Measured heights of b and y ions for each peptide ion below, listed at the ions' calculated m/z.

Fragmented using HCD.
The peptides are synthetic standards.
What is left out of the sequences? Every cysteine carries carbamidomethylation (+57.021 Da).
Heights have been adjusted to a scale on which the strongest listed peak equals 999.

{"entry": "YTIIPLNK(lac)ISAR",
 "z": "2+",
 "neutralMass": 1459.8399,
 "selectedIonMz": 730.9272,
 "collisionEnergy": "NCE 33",
 "data": [[175.119,17,"y1"],[246.156,4,"y2"],[265.118,111,"b2"],[333.188,22,"y3"],[378.202,57,"b3"],[380.719,3,"y6++"],[446.272,17,"y4"],[485.788,115,"y8++"],[491.286,7,"b4"],[542.330,24,"y9++"],[646.388,15,"y5"],[760.431,63,"y6"],[873.515,34,"y7"],[970.568,999,"y8"],[1083.652,113,"y9"],[1196.736,54,"y10"],[1297.784,8,"y11"]]}

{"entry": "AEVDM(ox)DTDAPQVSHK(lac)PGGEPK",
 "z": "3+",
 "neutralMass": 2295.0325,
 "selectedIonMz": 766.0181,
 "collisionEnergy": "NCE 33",
 "data": [[147.113,220,"y1"],[187.108,98,"y3++"],[201.087,999,"b2"],[244.166,675,"y2"],[300.155,97,"b3"],[584.304,746,"y6"],[666.849,741,"y12++"],[702.367,424,"y13++"],[759.881,328,"y14++"],[784.420,151,"y7"],[810.405,397,"y15++"],[867.918,360,"y16++"],[921.479,130,"y8"],[941.436,121,"y17++"],[998.949,291,"y18++"],[1008.511,436,"y9"],[1048.484,407,"y19++"],[1107.579,117,"y10"],[1332.691,347,"y12"]]}

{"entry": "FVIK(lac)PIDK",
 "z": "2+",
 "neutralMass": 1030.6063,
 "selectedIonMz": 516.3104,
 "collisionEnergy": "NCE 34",
 "data": [[147.113,37,"y1"],[247.144,218,"b2"],[262.140,163,"y2"],[336.700,10,"y5++"],[360.228,6,"b3"],[375.224,33,"y3"],[393.242,64,"y6++"],[442.776,3,"y7++"],[472.277,999,"y4"],[560.344,3,"b4"],[672.393,308,"y5"],[785.477,397,"y6"],[884.545,57,"y7"]]}

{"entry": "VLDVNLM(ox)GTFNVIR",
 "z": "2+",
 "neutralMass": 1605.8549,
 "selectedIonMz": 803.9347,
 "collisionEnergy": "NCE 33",
 "data": [[175.119,219,"y1"],[213.160,377,"b2"],[288.203,151,"y2"],[328.187,972,"b3"],[387.271,73,"y3"],[427.255,56,"b4"],[477.247,18,"y8++"],[501.314,124,"y4"],[533.789,18,"y9++"],[541.298,63,"b5"],[590.811,10,"y10++"],[648.383,174,"y5"],[654.382,54,"b6"],[749.430,127,"y6"],[801.417,16,"b7"],[806.452,999,"y7"],[953.487,601,"y8"],[1066.571,319,"y9"],[1180.614,480,"y10"],[1279.683,77,"y11"],[1394.710,180,"y12"],[1507.794,13,"y13"]]}

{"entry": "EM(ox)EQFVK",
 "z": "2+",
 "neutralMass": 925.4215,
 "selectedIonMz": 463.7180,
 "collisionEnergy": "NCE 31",
 "data": [[147.113,999,"y1"],[246.181,390,"y2"],[261.158,8,"y4++"],[277.085,57,"b2"],[325.679,1,"y5++"],[393.250,388,"y3"],[399.197,53,"y6++"],[521.308,175,"y4"],[534.186,25,"b4"],[650.351,613,"y5"],[681.255,18,"b5"],[797.386,48,"y6"]]}

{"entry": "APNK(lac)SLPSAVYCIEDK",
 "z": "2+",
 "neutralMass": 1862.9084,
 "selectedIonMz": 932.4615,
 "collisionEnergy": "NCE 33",
 "data": [[147.113,420,"y1"],[169.097,394,"b2"],[262.140,441,"y2"],[283.140,297,"b3"],[391.182,307,"y3"],[483.256,999,"b4"],[504.266,383,"y4"],[570.288,591,"b5"],[683.372,411,"b6"],[867.457,75,"b8"],[896.943,110,"y15++"],[938.494,169,"b9"],[1037.563,121,"b10"],[1200.626,78,"b11"]]}

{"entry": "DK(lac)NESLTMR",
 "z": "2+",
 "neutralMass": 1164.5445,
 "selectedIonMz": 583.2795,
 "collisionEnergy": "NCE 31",
 "data": [[175.119,441,"y1"],[306.159,160,"y2"],[316.150,343,"b2"],[407.207,243,"y3"],[430.193,130,"b3"],[520.291,181,"y4"],[525.766,28,"y8++"],[559.236,76,"b4"],[607.323,545,"y5"],[646.268,2,"b5"],[736.366,391,"y6"],[850.409,999,"y7"],[860.400,15,"b7"],[991.440,5,"b8"]]}